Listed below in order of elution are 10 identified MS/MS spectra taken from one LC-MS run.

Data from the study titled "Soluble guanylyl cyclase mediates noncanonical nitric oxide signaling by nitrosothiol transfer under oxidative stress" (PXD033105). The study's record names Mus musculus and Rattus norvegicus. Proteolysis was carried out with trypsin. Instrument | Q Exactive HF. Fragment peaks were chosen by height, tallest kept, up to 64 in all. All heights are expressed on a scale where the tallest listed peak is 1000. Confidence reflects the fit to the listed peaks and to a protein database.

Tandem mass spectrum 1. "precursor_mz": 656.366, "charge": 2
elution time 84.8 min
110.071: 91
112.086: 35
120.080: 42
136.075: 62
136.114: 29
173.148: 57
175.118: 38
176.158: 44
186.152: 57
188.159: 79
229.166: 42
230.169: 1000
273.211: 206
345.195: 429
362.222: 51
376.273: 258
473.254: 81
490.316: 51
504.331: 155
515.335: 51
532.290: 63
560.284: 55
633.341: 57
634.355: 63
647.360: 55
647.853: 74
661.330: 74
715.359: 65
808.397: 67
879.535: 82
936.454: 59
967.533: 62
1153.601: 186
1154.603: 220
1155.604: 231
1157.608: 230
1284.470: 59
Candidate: [+229.1629]-DQSTFQK[+229.1629] - very strong
Explained intensity: 54%; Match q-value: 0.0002; Neutral mass: 1310.717 Da
Matched peaks:
y1 376.27
y2 504.33
y6 967.53
b1 345.20
b2 473.25
b3 560.28
b4 661.33
b5 808.40
b6 936.45
a3 532.29
parent-H2O²⁺ 647.36
parent-NH3²⁺ 647.85
imm. F 120.08
cleaved tag 230.17

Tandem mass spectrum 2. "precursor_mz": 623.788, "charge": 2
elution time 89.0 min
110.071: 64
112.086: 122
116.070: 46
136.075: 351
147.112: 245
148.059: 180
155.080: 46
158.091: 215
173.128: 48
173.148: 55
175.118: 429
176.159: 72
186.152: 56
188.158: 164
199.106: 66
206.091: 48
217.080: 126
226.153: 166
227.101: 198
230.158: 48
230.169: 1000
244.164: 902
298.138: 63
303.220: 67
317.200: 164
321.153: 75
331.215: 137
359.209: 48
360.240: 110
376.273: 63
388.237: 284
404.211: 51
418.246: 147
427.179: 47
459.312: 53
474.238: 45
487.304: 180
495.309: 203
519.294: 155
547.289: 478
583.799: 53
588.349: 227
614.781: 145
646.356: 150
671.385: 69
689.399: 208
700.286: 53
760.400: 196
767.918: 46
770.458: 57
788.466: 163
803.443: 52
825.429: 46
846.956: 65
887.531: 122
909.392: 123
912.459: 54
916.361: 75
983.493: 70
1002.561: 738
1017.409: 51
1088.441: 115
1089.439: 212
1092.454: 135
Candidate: [+229.1629]-TSEVNC[+45.9877]YR - very strong
Explained intensity: 38%; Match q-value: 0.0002; Neutral mass: 1245.561 Da
Matched peaks:
y1 175.12
y5 700.29
y7 916.36
b1 331.22
b2 418.25
b3 547.29
b4 646.36
b5 760.40
b6 909.39
y1-NH3 158.09
y2-NH3 321.15
a1 303.22
a3 519.29
parent-H2O²⁺ 614.78
imm. R-NH3 112.09
imm. Y 136.08
cleaved tag 230.17

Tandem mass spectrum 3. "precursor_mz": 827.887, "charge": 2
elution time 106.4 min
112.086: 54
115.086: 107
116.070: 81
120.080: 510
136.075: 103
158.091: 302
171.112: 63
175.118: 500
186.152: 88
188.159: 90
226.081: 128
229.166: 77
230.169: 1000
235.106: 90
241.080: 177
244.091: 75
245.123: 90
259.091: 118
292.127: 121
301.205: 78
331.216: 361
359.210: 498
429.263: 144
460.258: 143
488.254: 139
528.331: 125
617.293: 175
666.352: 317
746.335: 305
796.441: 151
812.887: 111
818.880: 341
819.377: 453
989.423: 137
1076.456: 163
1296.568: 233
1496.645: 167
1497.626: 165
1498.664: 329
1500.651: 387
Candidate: [+229.1629]-EEEENESFGLSR - very strong
Explained intensity: 75%; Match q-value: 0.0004; Neutral mass: 1653.759 Da
Matched peaks:
y1 175.12
y6 666.35
y11 1296.57
b1 359.21
b2 488.25
b3 617.29
b4 746.34
b6 989.42
b7 1076.46
y1-NH3 158.09
y2-NH3 245.12
a1 331.22
a2 460.26
parent-H2O²⁺ 818.88
parent-NH3²⁺ 819.38
int. GL 171.11
int. EN-H2O 226.08
int. SF 235.11
int. EE-H2O 241.08
int. EN 244.09
int. EE 259.09
int. SFG 292.13
imm. R-NH3 112.09
imm. F 120.08
cleaved tag 230.17

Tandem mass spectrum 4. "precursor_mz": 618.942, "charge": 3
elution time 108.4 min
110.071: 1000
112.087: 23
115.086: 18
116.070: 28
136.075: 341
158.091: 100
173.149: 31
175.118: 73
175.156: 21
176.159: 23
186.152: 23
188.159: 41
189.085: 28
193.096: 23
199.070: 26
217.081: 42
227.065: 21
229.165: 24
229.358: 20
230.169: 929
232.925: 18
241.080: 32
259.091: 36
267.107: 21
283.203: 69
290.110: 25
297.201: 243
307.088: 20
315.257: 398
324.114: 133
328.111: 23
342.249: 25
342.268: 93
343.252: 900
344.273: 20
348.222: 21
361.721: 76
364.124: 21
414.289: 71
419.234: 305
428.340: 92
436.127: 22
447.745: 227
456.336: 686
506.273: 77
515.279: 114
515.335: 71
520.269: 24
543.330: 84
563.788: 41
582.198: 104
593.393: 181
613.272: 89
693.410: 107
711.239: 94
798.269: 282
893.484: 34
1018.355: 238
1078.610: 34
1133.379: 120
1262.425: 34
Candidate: [+229.1629]-IIHEDGYSEEEC[+45.9877]R - very strong
Explained intensity: 86%; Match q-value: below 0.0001; Neutral mass: 1853.804 Da
Matched peaks:
y1 175.12
y2 324.11
y4 582.20
y5 711.24
y6 798.27
y8 1018.36
y9 1133.38
y10 1262.43
b1 343.25
b2 456.34
b3 593.39
b3²⁺ 297.20
b4²⁺ 361.72
b5²⁺ 419.23
b6²⁺ 447.75
y1-NH3 158.09
y2-NH3 307.09
y3-NH3 436.13
b7-H2O²⁺ 520.27
b8-H2O²⁺ 563.79
a1 315.26
a2 428.34
parent-NH3³⁺ 613.27
int. SE-CO 189.09
int. SE-H2O 199.07
int. SE 217.08
int. EE-H2O 241.08
int. EE 259.09
int. HE 267.11
imm. H 110.07
imm. R-NH3 112.09
imm. Y 136.08
cleaved tag 230.17

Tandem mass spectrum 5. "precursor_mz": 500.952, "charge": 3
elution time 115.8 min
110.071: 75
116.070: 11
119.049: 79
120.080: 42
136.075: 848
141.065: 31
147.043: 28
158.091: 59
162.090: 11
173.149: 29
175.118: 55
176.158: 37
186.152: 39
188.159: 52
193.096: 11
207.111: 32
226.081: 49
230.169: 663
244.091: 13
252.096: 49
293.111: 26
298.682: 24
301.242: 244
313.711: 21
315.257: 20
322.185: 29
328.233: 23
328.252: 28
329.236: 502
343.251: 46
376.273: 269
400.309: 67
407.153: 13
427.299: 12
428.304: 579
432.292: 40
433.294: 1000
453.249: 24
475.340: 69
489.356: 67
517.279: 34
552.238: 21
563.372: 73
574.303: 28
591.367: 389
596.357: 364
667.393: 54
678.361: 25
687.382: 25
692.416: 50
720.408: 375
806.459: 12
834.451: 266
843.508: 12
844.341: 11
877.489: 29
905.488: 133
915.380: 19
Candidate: [+229.1629]-VVYENAYGK[+229.1629] - very strong
Explained intensity: 84%; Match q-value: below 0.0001; Neutral mass: 1499.834 Da
Matched peaks:
y1 376.27
y2 433.29
y3 596.36
y3²⁺ 298.68
y4 667.39
b1 329.24
b2 428.30
b3 591.37
b4 720.41
b5 834.45
b6 905.49
a1 301.24
a2 400.31
a3 563.37
a4 692.42
a5 806.46
a6 877.49
int. EN-H2O 226.08
int. EN 244.09
int. YE 293.11
int. YEN 407.15
imm. Y 136.08
cleaved tag 230.17

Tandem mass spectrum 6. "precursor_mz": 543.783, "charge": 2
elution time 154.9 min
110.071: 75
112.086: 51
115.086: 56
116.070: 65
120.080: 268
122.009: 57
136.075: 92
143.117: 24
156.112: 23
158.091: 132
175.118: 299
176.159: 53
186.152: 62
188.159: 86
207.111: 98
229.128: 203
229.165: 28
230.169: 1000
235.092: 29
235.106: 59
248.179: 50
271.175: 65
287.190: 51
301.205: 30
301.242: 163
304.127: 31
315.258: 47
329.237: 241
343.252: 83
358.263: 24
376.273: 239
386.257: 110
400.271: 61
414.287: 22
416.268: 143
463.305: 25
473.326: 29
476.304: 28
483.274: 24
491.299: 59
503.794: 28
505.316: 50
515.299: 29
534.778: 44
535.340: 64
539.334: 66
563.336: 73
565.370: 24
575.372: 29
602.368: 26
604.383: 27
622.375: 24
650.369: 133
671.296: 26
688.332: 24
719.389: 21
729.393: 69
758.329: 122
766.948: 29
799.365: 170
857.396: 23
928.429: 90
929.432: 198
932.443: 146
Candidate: [+229.1629]-VSFSC[+45.9877]LR - very strong
Explained intensity: 52%; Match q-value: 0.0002; Neutral mass: 1085.551 Da
Matched peaks:
y1 175.12
y5 671.30
y6 758.33
b1 329.24
b2 416.27
b3 563.34
b4 650.37
b5 799.37
y1-NH3 158.09
y2-NH3 271.18
a1 301.24
a3 535.34
a4 622.38
parent-H2O²⁺ 534.78
imm. R-NH3 112.09
imm. F 120.08
cleaved tag 230.17

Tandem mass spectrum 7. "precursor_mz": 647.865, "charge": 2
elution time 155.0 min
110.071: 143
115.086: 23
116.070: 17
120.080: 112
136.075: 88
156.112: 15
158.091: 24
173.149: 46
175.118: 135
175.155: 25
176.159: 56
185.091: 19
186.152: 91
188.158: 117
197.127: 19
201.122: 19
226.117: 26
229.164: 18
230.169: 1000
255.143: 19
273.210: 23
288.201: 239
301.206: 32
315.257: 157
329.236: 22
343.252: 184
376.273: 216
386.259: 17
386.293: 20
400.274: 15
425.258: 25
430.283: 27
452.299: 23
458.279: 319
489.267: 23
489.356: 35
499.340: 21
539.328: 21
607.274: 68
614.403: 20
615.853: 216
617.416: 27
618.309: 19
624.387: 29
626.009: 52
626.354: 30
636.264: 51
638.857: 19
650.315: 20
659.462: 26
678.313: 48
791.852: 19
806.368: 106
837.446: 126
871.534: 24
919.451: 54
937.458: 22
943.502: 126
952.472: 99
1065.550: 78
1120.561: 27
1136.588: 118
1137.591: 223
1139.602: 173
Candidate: [+229.1629]-LDC[+45.9877]AQLK[+229.1629] - very strong
Explained intensity: 48%; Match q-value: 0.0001; Neutral mass: 1293.715 Da
Matched peaks:
y1 376.27
y2 489.36
y3 617.42
y5 837.45
y6 952.47
b1 343.25
b2 458.28
b3 607.27
b4 678.31
b5 806.37
b6 919.45
a1 315.26
a2 430.28
a4 650.32
parent-H2O²⁺ 638.86
cleaved tag 230.17

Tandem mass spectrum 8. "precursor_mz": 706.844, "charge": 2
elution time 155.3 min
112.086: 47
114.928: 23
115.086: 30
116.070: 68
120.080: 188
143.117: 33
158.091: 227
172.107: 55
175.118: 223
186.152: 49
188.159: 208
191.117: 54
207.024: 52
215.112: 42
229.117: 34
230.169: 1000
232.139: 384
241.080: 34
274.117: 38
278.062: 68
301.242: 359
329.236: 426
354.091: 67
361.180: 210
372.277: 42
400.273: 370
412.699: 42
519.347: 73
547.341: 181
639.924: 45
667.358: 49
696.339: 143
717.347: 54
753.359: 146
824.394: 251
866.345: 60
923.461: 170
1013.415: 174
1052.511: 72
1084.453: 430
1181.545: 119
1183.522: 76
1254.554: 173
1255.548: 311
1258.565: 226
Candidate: [+229.1629]-VAFC[+45.9877]GAVEEGR - very strong
Explained intensity: 79%; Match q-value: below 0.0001; Neutral mass: 1411.673 Da
Matched peaks:
y1 175.12
y2 232.14
y3 361.18
y7 717.35
y8 866.35
y9 1013.42
y10 1084.45
b1 329.24
b2 400.27
b3 547.34
b4 696.34
b5 753.36
b6 824.39
b7 923.46
b8 1052.51
b9 1181.55
y1-NH3 158.09
y2-NH3 215.11
a1 301.24
a2 372.28
a3 519.35
int. C[+45.9877]G 207.02
int. VE 229.12
int. C[+45.9877]GA 278.06
int. FC[+45.9877]G 354.09
imm. R-NH3 112.09
imm. F 120.08
cleaved tag 230.17

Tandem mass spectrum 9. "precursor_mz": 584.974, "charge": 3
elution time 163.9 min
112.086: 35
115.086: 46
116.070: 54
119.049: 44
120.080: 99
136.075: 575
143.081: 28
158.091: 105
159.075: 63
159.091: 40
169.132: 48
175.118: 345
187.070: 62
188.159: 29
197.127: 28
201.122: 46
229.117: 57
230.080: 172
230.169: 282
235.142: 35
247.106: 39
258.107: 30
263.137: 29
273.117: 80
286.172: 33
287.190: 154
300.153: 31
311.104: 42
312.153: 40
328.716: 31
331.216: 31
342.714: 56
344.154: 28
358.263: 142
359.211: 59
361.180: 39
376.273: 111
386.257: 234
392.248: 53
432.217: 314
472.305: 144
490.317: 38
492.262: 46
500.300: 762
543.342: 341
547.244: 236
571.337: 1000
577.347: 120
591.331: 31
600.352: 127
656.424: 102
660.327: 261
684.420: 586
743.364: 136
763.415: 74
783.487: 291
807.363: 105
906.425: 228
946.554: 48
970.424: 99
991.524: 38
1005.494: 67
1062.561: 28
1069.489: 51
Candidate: [+229.1629]-GVNAIVYM[+15.9949]IDAADR - very strong
Explained intensity: 83%; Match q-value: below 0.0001; Neutral mass: 1751.900 Da
Matched peaks:
y1 175.12
y3 361.18
y4 432.22
y5 547.24
y6 660.33
y7 807.36
y8 970.42
y9 1069.49
b1 287.19
b2 386.26
b3 500.30
b4 571.34
b5 684.42
b6 783.49
b7 946.55
y1-NH3 158.09
y2-NH3 273.12
y3-NH3 344.15
y7-CH4SO 743.36
y8-CH4SO 906.43
y9-CH4SO 1005.49
a2 358.26
a3 472.31
a4 543.34
a5 656.42
int. AA-CO 115.09
int. AA 143.08
int. DA-CO 159.08
int. DA 187.07
int. ID-CO 201.12
int. ID 229.12
int. VY-CO 235.14
int. DAA 258.11
int. VY 263.14
int. IDA 300.15
int. YM[+15.9949] 311.10
imm. R-NH3 112.09
imm. Y 136.08
cleaved tag 230.17
Looks chimeric with: [+229.1629]-ELQYIDAISNK[+229.1629] (3+), giving y1 376.27, y2 490.32, y3 577.35, b3 600.35, b4 763.42, b6 991.52, b7 1062.56

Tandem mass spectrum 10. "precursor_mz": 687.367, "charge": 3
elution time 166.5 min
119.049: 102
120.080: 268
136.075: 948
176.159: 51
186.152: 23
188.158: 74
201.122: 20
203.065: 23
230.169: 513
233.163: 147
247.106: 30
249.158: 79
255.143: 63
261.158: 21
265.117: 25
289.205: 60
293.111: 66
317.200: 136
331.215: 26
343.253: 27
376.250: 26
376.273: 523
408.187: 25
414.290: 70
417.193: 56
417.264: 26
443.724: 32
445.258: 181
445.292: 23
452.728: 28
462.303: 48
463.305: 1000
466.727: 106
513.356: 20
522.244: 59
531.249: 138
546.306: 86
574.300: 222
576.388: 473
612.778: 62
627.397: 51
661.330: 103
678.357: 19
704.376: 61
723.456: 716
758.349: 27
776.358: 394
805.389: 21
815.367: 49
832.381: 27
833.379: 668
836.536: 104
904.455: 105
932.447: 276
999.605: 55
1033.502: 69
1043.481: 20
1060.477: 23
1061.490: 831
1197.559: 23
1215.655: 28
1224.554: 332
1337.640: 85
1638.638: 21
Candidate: [+229.1629]-SQESDGVEYIFISK[+229.1629] - very strong
Explained intensity: 85%; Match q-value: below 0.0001; Neutral mass: 2059.079 Da
Matched peaks:
y1 376.27
y2 463.31
y3 576.39
y4 723.46
y5 836.54
y6 999.61
b1 317.20
b2 445.26
b3 574.30
b4 661.33
b5 776.36
b6 833.38
b7 932.45
b8 1061.49
b9 1224.55
b10 1337.64
y2-H2O 445.29
b5-H2O 758.35
b6-H2O 815.37
b8-H2O 1043.48
a1 289.21
a2 417.26
a3 546.31
a6 805.39
a7 904.46
int. IS 201.12
int. SD 203.07
int. IF-CO 233.16
int. IF 261.16
int. EY-CO 265.12
int. EY 293.11
imm. F 120.08
imm. Y 136.08
cleaved tag 230.17